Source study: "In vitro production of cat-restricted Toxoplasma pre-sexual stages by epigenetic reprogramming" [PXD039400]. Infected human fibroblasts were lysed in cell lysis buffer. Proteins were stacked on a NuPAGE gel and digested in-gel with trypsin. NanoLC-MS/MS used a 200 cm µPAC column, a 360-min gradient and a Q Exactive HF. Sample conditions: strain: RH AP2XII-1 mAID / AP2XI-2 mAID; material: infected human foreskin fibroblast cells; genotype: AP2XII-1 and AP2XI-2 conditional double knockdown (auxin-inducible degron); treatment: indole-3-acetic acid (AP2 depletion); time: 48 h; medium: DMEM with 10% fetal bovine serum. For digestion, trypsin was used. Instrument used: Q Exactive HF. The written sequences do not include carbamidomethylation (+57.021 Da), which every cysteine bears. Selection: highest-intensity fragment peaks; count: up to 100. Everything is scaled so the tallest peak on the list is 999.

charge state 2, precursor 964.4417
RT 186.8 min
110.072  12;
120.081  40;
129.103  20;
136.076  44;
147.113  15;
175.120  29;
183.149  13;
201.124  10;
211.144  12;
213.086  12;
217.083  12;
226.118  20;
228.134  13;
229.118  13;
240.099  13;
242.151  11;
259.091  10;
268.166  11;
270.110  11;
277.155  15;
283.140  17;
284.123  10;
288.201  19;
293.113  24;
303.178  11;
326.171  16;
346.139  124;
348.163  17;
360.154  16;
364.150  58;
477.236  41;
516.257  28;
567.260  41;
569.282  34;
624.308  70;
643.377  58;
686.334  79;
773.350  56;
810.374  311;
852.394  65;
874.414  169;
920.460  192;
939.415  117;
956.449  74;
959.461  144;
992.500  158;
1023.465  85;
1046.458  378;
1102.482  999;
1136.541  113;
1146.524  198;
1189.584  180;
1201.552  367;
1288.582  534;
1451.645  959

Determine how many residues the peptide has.
It has 16 residues.

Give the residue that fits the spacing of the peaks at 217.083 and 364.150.
For a gap of 147.067, the match is phenylalanine (F), with residue mass 147.068.

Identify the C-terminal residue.
R, that is, arginine.

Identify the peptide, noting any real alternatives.
1. DTFIYSVYEGEFTNSR: 99%

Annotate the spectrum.
- immonium F, 120.081
- immonium Y, 136.076
- y1, 175.120
- b2, 217.083
- int(IY), 277.155
- int(YE), 293.113
- b3-H2O, 346.139
- b3, 364.150
- b4, 477.236
- y5, 624.308
- y7, 810.374
- y8, 939.415
- y9, 1102.482
- y10, 1201.552
- y11, 1288.582
- b12, 1451.645

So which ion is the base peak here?
The peak at m/z 1102.482 comes from y9, that is, the last 9 residues (YEGEFTNSR), charge 1+.